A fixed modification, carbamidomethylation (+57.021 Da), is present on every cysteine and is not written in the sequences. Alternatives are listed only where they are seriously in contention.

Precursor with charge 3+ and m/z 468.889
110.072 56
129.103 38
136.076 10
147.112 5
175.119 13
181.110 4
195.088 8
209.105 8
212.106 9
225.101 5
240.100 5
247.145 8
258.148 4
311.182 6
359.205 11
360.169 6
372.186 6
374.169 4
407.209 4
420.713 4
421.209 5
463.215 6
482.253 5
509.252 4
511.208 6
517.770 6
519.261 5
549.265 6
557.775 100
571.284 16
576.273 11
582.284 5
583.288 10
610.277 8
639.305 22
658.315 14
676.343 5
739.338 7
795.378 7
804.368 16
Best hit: HAAACVHSPDSPR
Match probability: 0.99
Cleavages seen: 7 of 12
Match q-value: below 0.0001
Order taken from the database: H1-A2, A3-C5, P9-D10, S11-P12
Marked peaks: 110.072 = immonium H | 175.119 = y1 | 181.110 = a2 | 209.105 = b2 | 359.205 = y3 | 374.169 = b7^2+ | 463.215 = parent-NH3^3+ | 511.208 = b5 | 571.284 = y5 | 582.284 = a6 | 610.277 = b6 | 658.315 = y6 | 795.378 = y7

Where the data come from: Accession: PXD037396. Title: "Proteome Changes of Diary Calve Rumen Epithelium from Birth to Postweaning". Sample source (organism): Bos taurus. Conditions of this sample: strain: Holstein; material: rumen epithelium. Proteins were digested with trypsin. Acquired on Q Exactive HF with HCD.